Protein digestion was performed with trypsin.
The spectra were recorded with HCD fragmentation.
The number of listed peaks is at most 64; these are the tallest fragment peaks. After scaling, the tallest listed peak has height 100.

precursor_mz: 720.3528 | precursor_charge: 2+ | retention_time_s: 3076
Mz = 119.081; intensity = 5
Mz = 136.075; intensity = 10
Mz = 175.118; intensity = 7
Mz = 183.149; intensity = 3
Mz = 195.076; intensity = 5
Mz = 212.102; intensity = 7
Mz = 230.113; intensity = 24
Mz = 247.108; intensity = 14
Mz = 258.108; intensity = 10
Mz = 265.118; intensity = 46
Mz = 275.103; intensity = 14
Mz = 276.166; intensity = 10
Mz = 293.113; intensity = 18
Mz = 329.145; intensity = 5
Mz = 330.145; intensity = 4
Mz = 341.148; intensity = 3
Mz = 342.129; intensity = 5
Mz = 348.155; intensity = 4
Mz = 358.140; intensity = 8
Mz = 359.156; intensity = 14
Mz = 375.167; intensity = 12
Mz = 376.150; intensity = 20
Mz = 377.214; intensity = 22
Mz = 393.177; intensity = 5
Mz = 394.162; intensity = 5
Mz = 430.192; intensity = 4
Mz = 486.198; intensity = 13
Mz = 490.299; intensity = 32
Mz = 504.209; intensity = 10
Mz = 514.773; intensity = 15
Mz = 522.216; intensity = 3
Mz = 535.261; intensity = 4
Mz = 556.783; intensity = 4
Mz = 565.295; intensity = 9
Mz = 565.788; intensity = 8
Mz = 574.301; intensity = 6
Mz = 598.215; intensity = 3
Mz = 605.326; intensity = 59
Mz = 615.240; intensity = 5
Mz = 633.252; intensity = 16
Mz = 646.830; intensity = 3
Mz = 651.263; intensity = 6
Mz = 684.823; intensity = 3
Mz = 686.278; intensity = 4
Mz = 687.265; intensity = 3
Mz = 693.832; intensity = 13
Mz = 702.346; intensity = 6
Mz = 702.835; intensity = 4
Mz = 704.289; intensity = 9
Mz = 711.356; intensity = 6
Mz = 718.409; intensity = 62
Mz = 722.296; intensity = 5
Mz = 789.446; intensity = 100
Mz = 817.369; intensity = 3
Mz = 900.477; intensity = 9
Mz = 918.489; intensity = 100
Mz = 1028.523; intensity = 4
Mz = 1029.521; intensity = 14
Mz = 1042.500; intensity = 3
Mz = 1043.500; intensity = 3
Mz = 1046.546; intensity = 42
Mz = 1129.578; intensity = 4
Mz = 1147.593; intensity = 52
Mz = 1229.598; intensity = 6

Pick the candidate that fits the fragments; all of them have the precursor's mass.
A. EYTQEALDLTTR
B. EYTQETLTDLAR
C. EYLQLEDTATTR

It is A, EYTQEALDLTTR.

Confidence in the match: 99%
Peak identities:
  136.075 Imm-Y
  175.118 y1
  212.102 internal TQ-H2O
  230.113 internal TQ
  258.108 internal QE
  265.118 a2
  275.103 b2-H2O
  276.166 y2
  293.113 b2
  329.145 internal QEA
  341.148 internal TQE-H2O
  359.156 internal TQE
  375.167 internal YTQ-H2O
  376.150 b3-H2O
  377.214 y3
  393.177 internal YTQ
  394.162 b3
  430.192 internal TQEA
  490.299 y4
  504.209 b4-H2O
  514.773 y9-H2O^2
  522.216 b4
  565.295 y10-H2O^2
  565.788 y10-NH3^2
  574.301 y10^2
  605.326 y5
  633.252 b5-H2O
  646.830 y11-H2O^2
  651.263 b5
  704.289 b6-H2O
  711.356 p-H2O^2
  718.409 y6
  722.296 b6
  789.446 y7
  817.369 b7-H2O
  900.477 y8-H2O
  918.489 y8
  1029.521 y9-NH3
  1046.546 y9
  1129.578 y10-H2O
  1147.593 y10